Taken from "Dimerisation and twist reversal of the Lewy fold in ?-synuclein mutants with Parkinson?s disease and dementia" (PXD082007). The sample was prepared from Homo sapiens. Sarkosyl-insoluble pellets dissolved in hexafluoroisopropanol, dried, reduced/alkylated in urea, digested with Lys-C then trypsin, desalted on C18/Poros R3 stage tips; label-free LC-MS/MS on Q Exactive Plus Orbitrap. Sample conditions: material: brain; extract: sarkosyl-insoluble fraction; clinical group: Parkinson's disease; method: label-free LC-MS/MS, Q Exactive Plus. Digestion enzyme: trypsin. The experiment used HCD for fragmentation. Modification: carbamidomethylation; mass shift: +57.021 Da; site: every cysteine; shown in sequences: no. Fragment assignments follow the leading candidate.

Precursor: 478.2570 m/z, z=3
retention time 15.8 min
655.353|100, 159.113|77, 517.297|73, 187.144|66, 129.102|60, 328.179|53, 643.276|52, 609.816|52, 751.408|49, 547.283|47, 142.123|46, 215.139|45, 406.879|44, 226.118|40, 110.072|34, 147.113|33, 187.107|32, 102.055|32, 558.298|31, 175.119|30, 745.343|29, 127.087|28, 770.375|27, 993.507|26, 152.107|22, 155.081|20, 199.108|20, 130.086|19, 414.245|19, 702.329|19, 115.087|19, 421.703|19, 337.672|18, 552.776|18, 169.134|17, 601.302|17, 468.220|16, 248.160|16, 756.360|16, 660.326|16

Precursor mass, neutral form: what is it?
Neutral mass = 3 × (m/z − 1.00728) = 1431.749 Da.

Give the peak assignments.
y(1) +K (147.113), y(2) +T (248.160), y(5) +PTA (517.297), y(7) +PH (751.408), y(9) +NQ (993.507), y(11)^2 +PQ (609.816), y(11)^3 (406.879), b(2) +LT (215.139), y(1)-H2O (129.102), y(1)-NH3 (130.086), y(10)-NH3^2 (552.776), y(11)-NH3^2 (601.302), a(2) (187.144), internal PQNQ (468.220), internal PQNQPH (702.329), imm. H (110.072)

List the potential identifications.
LTPQNQPHPTATK
Match probability: 0.99